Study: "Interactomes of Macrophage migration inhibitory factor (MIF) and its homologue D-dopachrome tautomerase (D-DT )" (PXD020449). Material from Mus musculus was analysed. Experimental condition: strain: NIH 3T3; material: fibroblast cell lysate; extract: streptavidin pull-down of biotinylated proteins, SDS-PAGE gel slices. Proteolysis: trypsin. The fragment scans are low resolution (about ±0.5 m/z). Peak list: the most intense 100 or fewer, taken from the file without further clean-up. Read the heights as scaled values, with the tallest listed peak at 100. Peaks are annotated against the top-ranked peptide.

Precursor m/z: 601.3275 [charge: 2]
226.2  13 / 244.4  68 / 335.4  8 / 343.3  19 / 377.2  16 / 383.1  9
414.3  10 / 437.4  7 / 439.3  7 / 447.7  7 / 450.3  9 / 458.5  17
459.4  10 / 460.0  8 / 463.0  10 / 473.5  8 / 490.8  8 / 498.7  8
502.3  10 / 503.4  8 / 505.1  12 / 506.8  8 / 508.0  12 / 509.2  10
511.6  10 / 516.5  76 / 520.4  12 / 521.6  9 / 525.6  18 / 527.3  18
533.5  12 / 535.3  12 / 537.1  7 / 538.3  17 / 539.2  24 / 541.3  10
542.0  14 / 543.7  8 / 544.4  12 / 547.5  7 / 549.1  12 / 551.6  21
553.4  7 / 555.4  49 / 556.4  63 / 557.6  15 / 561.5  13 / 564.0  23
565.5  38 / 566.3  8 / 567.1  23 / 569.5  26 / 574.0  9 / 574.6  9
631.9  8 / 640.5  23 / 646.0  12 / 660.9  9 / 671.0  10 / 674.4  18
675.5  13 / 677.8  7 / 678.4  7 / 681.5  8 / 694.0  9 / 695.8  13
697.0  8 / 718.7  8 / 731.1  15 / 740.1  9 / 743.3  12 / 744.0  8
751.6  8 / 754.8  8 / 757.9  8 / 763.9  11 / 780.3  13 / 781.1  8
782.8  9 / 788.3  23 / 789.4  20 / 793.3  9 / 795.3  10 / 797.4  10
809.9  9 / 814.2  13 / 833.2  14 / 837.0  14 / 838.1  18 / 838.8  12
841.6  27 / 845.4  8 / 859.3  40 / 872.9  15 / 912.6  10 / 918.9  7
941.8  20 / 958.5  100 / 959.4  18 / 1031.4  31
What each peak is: 343.3 (y3) | 414.3 (y4) | 527.3 (y5) | 674.4 (y6) | 789.4 (y7) | 1031.4 (y9) | 516.5 (y9 2+) | 788.3 (b7) | 859.3 (b8) | 958.5 (b9) | 959.4 (b9 isotope)
Rank 1: AVIEDM(ox)LAVPK 99%
Mods: oxidation on M6 | Molecular formula: C53H92N12O17S | Error: -1.6 ppm | Intensity explained: 24% | Order not fixed by the main ion series: A1-V2, I3-E4, P10-K11